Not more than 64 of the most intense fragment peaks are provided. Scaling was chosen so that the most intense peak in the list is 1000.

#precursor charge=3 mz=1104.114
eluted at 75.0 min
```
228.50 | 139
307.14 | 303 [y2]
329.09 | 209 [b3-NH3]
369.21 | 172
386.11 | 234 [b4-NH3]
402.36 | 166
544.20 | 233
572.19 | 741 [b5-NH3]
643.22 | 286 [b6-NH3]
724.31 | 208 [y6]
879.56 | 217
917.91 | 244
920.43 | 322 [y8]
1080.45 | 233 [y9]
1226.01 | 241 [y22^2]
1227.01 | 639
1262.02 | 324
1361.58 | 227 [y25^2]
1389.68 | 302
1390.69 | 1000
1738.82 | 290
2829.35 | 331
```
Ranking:
1. QC(cam)GGWAEAGGC(cam)NDNPGFMALHC(cam)PVTC(cam)GVC(cam)K, 60%
2. something else, 40%
Precursor neutral mass: 3309.320 Da

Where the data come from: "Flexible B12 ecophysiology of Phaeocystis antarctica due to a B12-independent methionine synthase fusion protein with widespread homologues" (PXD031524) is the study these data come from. The sample was obtained from Phaeocystis antarctica. Protease for the digest: trypsin. The peptides were measured on Q Exactive.